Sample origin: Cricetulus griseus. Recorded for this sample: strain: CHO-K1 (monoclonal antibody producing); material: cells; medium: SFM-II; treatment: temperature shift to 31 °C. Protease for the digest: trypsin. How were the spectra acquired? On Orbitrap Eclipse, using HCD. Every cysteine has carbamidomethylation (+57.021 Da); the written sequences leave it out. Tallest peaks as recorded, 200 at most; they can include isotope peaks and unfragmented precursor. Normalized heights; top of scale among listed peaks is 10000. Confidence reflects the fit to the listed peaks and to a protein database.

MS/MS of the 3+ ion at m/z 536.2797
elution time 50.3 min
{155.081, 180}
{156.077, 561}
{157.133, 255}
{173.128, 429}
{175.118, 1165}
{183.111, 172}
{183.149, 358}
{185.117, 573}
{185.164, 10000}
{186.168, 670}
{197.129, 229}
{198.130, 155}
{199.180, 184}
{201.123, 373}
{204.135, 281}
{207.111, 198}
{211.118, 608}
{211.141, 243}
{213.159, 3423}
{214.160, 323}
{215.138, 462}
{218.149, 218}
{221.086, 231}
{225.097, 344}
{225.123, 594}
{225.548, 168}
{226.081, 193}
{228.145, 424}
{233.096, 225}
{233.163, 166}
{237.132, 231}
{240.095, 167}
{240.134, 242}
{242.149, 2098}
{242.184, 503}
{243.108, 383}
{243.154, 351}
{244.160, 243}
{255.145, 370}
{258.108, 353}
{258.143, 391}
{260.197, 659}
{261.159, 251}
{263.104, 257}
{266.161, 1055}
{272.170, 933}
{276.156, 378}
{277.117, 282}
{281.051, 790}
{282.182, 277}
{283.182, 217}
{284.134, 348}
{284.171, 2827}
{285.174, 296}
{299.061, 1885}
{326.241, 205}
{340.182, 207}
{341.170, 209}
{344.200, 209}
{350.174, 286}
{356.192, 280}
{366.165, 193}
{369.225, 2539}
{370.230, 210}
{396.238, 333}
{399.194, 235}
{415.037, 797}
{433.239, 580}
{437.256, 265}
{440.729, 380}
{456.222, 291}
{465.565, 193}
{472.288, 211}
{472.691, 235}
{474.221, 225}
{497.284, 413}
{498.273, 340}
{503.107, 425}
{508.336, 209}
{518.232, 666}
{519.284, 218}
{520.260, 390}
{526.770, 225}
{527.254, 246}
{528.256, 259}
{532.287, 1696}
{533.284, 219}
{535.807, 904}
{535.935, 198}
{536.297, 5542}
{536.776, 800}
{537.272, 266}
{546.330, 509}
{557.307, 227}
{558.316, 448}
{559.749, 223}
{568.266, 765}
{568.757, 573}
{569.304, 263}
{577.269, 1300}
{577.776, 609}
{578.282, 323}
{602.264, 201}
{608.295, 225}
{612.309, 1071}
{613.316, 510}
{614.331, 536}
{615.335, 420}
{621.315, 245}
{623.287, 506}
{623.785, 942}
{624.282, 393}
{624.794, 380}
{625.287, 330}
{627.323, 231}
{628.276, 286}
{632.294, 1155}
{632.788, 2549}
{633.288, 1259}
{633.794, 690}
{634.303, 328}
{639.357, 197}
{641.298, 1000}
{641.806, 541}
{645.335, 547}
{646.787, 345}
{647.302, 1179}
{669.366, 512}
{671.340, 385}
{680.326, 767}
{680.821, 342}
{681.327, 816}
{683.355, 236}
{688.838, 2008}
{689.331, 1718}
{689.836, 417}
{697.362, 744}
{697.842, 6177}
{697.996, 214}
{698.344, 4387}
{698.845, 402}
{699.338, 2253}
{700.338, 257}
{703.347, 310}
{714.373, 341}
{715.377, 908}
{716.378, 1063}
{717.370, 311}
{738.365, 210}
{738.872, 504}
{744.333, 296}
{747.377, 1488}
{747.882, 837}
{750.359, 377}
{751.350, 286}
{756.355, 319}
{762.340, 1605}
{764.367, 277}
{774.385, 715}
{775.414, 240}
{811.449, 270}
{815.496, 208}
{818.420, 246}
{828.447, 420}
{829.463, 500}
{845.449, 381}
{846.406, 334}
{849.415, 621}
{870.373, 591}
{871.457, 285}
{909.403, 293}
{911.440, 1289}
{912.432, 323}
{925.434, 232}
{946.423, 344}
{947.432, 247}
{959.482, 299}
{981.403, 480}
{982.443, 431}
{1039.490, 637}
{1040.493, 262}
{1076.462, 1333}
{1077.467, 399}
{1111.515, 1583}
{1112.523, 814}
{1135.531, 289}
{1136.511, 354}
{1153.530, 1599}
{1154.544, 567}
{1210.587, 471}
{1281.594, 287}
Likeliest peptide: LVLQNGAHEVFDHK [99%]
Mods: none | Formula: C72H111N21O21 | Precursor error: -5.6 ppm | Intensity explained: 45% | Backbone bonds with an ion: 10 of 13 | Neutral mass: 1605.817 Da | Order not shown by the fragments: G6-A7, V10-F11, H13-K14
Peak identities:
185.16: a2
186.17: a2+i
213.16: b2
214.16: b2+i
242.15: LQ internal
243.11: QN internal
243.15: LQ internal+i
263.10: FD internal
266.16: y2-H2O
284.17: y2
285.17: y2+i
326.24: b3
356.19: LQN internal
399.19: y3
456.22: y7^2
465.57: y12^3
520.26: y9^2
528.26: y4-H2O
568.27: y10-H2O^2
568.76: y10-NH3^2
577.27: y10^2
577.78: y10^2+i
578.28: y10^2+2i
627.32: y5-H2O
632.29: y11-H2O^2
632.79: y11-NH3^2
633.29: y11-NH3^2+i
633.79: y11-NH3^2+2i
641.30: y11^2
645.34: y5
688.84: y12-H2O^2
689.33: y12-NH3^2
689.84: y12-NH3^2+i
697.84: y12^2
698.34: y12^2+i
698.85: y12^2+2i
738.37: y13-H2O^2
738.87: y13-NH3^2
747.38: y13^2
747.88: y13^2+i
756.36: y6-H2O
774.39: y6
911.44: y7
1039.49: y9
1040.49: y9+i
1135.53: y10-H2O
1136.51: y10-NH3
1153.53: y10
1281.59: y11